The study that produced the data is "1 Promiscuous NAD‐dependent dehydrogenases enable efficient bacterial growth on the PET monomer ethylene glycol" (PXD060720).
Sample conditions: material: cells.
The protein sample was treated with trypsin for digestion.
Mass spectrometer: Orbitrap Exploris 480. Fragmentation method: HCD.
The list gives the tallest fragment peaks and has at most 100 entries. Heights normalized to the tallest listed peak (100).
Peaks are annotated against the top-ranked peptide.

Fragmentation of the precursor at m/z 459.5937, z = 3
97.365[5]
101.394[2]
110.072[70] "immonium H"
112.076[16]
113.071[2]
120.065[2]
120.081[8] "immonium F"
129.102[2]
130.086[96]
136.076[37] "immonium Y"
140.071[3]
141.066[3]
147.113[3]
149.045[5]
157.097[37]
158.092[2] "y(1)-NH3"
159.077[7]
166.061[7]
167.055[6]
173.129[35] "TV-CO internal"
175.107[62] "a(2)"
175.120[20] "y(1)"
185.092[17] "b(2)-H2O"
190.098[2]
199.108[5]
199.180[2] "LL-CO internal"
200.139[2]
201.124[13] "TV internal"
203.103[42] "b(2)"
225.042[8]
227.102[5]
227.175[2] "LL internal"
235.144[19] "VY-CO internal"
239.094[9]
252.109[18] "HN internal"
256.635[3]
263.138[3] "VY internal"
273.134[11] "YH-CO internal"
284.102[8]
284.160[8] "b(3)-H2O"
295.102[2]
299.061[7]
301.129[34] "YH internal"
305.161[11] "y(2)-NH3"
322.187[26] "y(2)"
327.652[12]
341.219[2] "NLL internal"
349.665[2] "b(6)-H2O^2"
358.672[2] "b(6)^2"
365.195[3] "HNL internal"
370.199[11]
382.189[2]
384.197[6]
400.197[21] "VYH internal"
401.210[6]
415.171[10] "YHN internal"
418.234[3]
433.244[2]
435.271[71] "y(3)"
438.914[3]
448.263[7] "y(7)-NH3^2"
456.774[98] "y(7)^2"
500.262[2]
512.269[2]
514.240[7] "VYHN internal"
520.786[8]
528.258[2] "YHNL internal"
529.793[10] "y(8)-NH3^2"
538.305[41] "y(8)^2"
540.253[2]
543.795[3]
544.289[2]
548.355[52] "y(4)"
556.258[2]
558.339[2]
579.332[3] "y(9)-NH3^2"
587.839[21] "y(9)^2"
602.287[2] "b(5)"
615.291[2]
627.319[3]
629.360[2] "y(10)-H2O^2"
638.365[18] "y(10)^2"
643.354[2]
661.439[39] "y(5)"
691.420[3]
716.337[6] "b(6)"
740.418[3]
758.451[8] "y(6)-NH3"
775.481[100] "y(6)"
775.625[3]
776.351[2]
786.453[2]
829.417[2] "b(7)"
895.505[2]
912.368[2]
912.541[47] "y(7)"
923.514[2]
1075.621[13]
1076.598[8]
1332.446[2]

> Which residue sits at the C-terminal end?
R, that is, arginine.

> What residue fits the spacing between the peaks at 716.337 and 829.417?
The step is 113.080; leucine or isoleucine (L/I) has residue mass 113.084 and matches it.

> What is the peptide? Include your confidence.
TTVYHNLLIFR
Assignment confidence: 0.99

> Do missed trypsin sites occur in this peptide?
No missed cleavages.

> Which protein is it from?
DUF4177 domain-containing protein (Pden_1927, A1B3C7), residues 64 to 74.

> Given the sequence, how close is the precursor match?
Calculated m/z: 459.5943; error: -1.4 ppm.

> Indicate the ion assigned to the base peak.
The m/z 775.481 peak is y(6), meaning the last 6 residues (NLLIFR), charge 1+.